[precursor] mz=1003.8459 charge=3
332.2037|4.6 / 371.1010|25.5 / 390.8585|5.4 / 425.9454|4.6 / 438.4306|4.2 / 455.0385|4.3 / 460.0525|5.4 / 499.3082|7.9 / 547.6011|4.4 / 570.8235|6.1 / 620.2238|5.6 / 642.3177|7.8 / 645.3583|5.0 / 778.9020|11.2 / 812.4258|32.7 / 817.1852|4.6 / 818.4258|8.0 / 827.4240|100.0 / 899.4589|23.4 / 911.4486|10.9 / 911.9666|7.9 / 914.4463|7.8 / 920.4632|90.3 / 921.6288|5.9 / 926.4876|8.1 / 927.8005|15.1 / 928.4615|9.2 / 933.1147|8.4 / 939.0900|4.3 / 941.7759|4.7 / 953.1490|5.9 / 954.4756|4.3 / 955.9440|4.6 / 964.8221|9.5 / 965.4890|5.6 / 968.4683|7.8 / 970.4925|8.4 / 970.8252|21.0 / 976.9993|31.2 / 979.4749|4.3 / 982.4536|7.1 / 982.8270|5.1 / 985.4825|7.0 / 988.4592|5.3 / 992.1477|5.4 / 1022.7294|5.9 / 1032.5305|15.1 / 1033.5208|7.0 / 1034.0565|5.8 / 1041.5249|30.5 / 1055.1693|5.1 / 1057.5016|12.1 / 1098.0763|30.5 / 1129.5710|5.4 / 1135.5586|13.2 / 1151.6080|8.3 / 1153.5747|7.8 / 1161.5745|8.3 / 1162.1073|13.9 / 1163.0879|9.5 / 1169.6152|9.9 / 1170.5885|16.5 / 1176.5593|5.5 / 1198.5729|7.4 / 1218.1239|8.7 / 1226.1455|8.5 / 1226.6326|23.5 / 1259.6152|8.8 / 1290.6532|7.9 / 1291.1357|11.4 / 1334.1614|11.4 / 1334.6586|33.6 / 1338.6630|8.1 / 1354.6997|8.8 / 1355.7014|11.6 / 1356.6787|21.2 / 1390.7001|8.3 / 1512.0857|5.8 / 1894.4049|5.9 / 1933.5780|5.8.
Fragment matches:
499.3082	y4
570.8235	y10^2+
778.9020	y14^2+
812.4258	y7
818.4258	y15-H2O^2+
827.4240	y15^2+
899.4589	y8
911.4486	b8-NH3
911.9666	y16-NH3^2+
920.4632	y16^2+
927.8005	y24^3+
928.4615	b8
976.9993	y17^2+
1032.5305	y18-H2O^2+
1041.5249	y18^2+
1057.5016	b9
1098.0763	y19^2+
1153.5747	b10-NH3
1162.1073	y20^2+
1170.5885	b10
1218.1239	y21-NH3^2+
1226.6326	y21^2+
1291.1357	y22^2+
1334.6586	y23^2+
1338.6630	b11-H2O
1356.6787	b11
Assignment: VELSEQ[+0.9840]QLQ[+0.9840]LWPSDVDKLSPTDNLPR
Match confidence: 0.85
Other possibilities: VELSEQQ[+0.9840]LQ[+0.9840]LWPSDVDKLSPTDNLPR, 0.05
The fragments leave the site open.
Modified residues: deamidation on Q6 and deamidation on Q9 | Elemental formula: C132H209N33O47 | Bond coverage: 15 of 25 | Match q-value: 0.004 | From protein: 2',3'-cyclic-nucleotide 3'-phosphodiesterase (CNP, P09543) | Location: 300-325 | Organism: Homo sapiens | Measured neutral mass: 3008.516 Da

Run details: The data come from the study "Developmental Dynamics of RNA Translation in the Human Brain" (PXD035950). In terms of species, the sample is from Homo sapiens. Recorded for this sample: material: cerebral cortex; time: adult. Cleavage enzyme: trypsin. Acquisition details: instrument LTQ Orbitrap Velos, fragmentation CID.